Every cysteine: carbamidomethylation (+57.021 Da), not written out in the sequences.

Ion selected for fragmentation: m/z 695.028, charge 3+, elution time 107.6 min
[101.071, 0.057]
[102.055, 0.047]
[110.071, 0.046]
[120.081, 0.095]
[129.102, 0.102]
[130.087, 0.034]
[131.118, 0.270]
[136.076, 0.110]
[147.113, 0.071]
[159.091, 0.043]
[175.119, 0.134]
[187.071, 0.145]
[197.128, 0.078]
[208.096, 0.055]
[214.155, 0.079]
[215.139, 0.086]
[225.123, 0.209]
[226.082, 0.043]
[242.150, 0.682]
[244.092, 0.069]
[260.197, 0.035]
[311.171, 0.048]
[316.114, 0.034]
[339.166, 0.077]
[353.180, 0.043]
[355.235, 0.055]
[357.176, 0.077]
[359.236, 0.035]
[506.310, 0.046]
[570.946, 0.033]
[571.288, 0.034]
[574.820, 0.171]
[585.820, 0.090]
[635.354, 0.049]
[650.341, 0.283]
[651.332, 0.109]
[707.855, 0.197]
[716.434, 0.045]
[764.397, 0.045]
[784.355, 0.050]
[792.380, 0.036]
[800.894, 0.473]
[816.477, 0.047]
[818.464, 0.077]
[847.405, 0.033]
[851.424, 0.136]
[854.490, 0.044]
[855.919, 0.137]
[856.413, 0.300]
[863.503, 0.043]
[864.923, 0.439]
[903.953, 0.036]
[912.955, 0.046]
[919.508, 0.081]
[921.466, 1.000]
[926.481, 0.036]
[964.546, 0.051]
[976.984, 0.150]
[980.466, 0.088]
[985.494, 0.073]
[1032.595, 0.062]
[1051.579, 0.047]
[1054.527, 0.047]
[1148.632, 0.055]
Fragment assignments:
| m/z | ion |
|---|---|
| 175.119 | y1 +R |
| 585.820 | y9^2+ |
| 650.341 | y10^2+ +E |
| 707.855 | y11^2+ +D |
| 800.894 | y12^2+ +W |
| 864.923 | y13^2+ +Q |
| 921.466 | y14^2+ +I |
| 985.494 | y15^2+ +Q |
| 242.150 | b2 +IQ |
| 355.235 | b3 +I |
| 926.481 | y7-NH3 |
| 792.380 | y12-NH3^2+ |
| 855.919 | y13-H2O^2+ |
| 856.413 | y13-NH3^2+ |
| 912.955 | y14-NH3^2+ |
| 976.984 | y15-NH3^2+ |
| 225.123 | b2-NH3 |
| 214.155 | a2 |
| 339.166 | EVQ-H2O internal |
| 357.176 | EVQ internal |
| 101.071 | immonium Q |
| 102.055 | immonium E |
| 159.091 | immonium W |
Top hit: IQIQWDEVQEQLQNRR
Conf.: very high
Modifications: none
Chemical formula: C89H143N29O29
Species: Mus musculus
Neutral mass: 2082.062 Da
Stretches of unproven order: V8-R15
Probable second peptide in the scan: ELPSTFGQLSALK/2 at m/z 695.88, with y1 147.113, y2 260.197, y7 716.434, y8 863.503, y9 964.546, y10 1051.579, y11 1148.632

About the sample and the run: Species: Mus musculus. Recorded for this sample: genotype: wild type; material: skeletal muscle; extract: integral membrane fraction (carbonate-extracted); time: adult. Proteins were cut into peptides with trypsin.